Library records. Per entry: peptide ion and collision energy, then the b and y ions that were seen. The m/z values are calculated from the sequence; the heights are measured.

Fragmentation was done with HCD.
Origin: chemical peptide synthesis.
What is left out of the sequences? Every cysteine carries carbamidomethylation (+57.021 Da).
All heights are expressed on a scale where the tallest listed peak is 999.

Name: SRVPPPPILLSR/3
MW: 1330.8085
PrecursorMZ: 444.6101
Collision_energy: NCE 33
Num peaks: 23
172.1080 28 b3^2
175.1190 85 y1
220.6344 680 b4^2
244.1404 55 b2
244.6632 5 y4^2
262.1510 48 y2
269.1608 507 b5^2
317.6872 351 b6^2
343.2088 999 b3
349.7316 15 y6^2
366.2136 60 b7^2
375.2350 128 y3
398.2580 30 y7^2
440.2616 134 b4
446.7844 9 y8^2
488.3191 348 y4
537.3143 47 b5
601.4032 192 y5
634.3671 19 b6
698.4559 810 y6
795.5087 142 y7
844.5040 39 b8
892.5615 4 y8

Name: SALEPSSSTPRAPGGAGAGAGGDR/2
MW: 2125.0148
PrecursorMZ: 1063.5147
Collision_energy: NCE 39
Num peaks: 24
159.0764 196 b2
175.1190 891 y1
272.1605 402 b3
347.1674 49 y3
401.2031 101 b4
404.1888 106 y4
475.2259 63 y5
532.2474 89 y6
603.2845 63 y7
633.8185 307 y15^2
660.3060 98 y8
672.3199 37 b7
727.8584 58 y17^2
731.3431 62 y9
771.3744 57 y18^2
788.3646 94 y10
845.3860 87 y11
863.4168 999 y20^2
927.9381 39 y21^2
942.4388 859 y12
1013.4759 318 y13
1113.5535 97 b11
1338.6648 44 b14
1951.9104 89 b23

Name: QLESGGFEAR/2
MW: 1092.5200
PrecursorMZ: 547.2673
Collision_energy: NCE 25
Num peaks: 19
175.1190 68 y1
242.1499 266 b2
246.1561 255 y2
318.6586 20 y6^2
362.1747 86 y7^2
371.1925 112 b3
375.1987 206 y3
426.6960 48 y8^2
458.2245 19 b4
483.2380 16 y9^2
515.2460 6 b5
522.2671 152 y4
572.2675 5 b6
579.2885 312 y5
636.3100 662 y6
723.3420 999 y7
852.3846 869 y8
919.4156 4 b9
965.4687 69 y9